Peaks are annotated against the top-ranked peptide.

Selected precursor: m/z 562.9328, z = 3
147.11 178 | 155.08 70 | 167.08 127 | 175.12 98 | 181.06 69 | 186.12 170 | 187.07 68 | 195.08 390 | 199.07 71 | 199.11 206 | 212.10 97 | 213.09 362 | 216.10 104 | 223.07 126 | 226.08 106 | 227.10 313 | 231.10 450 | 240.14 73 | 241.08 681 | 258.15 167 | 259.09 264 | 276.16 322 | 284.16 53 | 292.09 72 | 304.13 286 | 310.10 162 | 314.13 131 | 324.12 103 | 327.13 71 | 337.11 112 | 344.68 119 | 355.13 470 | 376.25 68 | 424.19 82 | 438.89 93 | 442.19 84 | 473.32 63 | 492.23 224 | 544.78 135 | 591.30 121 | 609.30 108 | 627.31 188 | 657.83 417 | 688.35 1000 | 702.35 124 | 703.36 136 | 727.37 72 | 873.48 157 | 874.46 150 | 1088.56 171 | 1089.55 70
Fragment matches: 147.11 = y1; 276.16 = y2; 492.23 = y4; 591.30 = y5; 688.35 = y6; 344.68 = y6++; 873.48 = y8; 1088.56 = y10; 544.78 = y10++; 609.30 = y11++; 657.83 = y12++; 438.89 = y12+++; 259.09 = b2; 258.15 = y2-H2O; 241.08 = b2-H2O; 355.13 = b3-H2O; 231.10 = a2; 186.12 = internal GK; 199.11 = internal PE-CO; 212.10 = internal NP; 216.10 = internal SQ; 227.10 = internal PE; 284.16 = internal PVS; 314.13 = internal PES; 442.19 = internal PESQ; 627.31 = internal PESQGK
Hits: {"EENPESQGKPVSEEK": "near certain"}
Modifications: none; Mass error: +1.3 ppm; Cleavages seen: 10 of 14; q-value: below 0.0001; From protein: Transcription elongation factor A protein-like 4 (TCEAL4, A0AAA9TRF8); Location: 170-184; Organism: Bos taurus; Measured neutral mass: 1685.777 Da; Residues whose order the peaks leave open: S6-Q7, G8-K9, S12-E13

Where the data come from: Sample origin: Bos taurus. Digestion: trypsin. Which instrument and fragmentation? Q Exactive HF and HCD.